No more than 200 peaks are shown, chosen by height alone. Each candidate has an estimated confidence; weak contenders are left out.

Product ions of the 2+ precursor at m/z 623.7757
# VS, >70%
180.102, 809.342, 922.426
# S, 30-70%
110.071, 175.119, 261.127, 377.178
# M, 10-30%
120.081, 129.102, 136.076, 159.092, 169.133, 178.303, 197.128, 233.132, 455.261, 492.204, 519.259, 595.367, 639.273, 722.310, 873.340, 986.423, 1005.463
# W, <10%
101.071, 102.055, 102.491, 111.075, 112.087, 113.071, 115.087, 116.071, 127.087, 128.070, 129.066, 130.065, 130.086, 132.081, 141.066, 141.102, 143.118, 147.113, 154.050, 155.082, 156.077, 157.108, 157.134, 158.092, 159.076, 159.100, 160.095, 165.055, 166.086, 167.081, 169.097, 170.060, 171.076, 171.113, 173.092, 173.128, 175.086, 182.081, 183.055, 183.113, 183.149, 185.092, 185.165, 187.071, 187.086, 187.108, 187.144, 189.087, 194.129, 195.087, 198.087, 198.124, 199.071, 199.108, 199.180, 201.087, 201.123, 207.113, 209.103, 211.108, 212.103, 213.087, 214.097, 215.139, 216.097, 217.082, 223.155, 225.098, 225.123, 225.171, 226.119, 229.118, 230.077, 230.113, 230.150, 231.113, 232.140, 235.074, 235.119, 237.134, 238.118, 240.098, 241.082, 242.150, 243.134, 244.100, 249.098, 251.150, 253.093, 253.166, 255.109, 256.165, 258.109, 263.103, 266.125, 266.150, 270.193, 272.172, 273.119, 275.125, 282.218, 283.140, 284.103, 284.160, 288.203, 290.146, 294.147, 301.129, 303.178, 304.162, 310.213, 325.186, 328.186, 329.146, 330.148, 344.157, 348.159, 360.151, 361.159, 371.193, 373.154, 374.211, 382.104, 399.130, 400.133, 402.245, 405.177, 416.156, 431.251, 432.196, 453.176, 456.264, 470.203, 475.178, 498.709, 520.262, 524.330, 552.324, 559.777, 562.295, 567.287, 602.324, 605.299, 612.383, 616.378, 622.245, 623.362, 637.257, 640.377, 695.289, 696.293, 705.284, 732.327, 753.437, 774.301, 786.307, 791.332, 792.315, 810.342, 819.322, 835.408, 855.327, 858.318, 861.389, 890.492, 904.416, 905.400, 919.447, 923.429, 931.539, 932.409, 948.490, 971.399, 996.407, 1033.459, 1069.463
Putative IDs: {"LM[Oxidation]ISM[Oxidation]FDSDR": 0.99}
Modified residues: oxidation on M2 and oxidation on M5; Chemical formula: C51H83N13O19S2; Calculated monoisotopic mass: 1245.5370 Da; Backbone bonds with an ion: 8 of 9; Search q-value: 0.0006; Protein match: EF-hand domain-containing protein (O3P69_013043, A0AAW0TUB6); Protein positions: 161-170; Species: Scylla paramamosain; Observed mass: 1245.537 Da
Fragment assignments: 112.087 immonium R-17; 120.081 immonium F; 157.108 y1-18; 158.092 y1-17; 175.119 y1; 197.128 b2-64; 233.132 a2; 261.127 b2; 273.119 y2-17; 290.146 y2; 310.213 b3-64; 330.148 internal M[Oxidation]IS-18; 348.159 internal M[Oxidation]IS; 360.151 y3-17; 374.211 b3; 377.178 y3; 475.178 y4-17; 492.204 y4; 639.273 y5; 722.310 y6-64; 786.307 y6; 809.342 y7-64; 810.342 y7-64+i; 855.327 y7-18; 873.340 y7; 922.426 y8-64; 923.429 y8-64+i; 986.423 y8; 1069.463 y9-64

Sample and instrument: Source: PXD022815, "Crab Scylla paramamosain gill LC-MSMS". Material from Scylla paramamosain was analysed. Digestion of the proteins employed trypsin. Instrument: Orbitrap Fusion Lumos, HCD.